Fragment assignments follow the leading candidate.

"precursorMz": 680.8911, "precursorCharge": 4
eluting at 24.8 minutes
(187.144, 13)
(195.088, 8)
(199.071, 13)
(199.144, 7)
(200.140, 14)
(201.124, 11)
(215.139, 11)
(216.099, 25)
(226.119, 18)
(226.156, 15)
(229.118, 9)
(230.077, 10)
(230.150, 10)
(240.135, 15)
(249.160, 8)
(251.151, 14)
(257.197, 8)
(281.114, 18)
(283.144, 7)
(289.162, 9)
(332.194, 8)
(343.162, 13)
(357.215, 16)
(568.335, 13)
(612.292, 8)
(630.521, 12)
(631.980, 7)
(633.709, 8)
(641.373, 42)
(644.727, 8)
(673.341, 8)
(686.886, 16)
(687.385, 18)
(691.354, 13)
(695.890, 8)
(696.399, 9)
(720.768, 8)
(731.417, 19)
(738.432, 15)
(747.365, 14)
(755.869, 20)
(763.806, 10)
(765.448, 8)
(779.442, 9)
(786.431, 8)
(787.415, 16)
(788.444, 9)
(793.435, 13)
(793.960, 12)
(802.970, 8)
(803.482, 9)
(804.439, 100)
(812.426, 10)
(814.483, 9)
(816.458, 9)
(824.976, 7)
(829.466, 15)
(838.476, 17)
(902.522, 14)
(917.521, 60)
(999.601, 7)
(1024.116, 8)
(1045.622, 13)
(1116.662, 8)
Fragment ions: 357.215 y3 +PQL | 641.373 y6 +GRA | 804.439 y7 +Y | 917.521 y8 +L | 1045.622 y9 +K | 1116.662 y10 +A | 793.435 y21+++ | 215.139 b2 +LT | 568.335 b9++ | 695.890 b12++ +GPT | 802.970 b14++ +IT | 838.476 b15++ +A | 902.522 b16++ +K | 787.415 y7-NH3 | 686.886 b12-H2O++ | 687.385 b12-NH3++ | 793.960 b14-H2O++ | 829.466 b15-H2O++ | 187.144 a2 | 195.088 int. HG | 200.140 int. AK | 226.119 int. PQ | 230.150 int. TK | 257.197 int. KK
Sequence: LTKKFSRHHGPTITAKLYGRAPQL 90%
PTMs: none | Mass error: -1.7 ppm | Explained intensity: 52% | Cleavages seen: 10 of 23 | Protein match: Protein AMBP (AMBP, P02760) | Residues: 134-157 | Organism: Homo sapiens | Observed mass: 2719.535 Da | Order not shown by the fragments: L1-T2, K4-H9, G10-T12, I13-T14, G19-A21, P22-L24

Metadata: Taxon: Homo sapiens. Experimental condition: material: urine; method: CE-MS/MS, Orbitrap Velos, positive mode, HCD. Which protease was used? None; the peptides were measured undigested.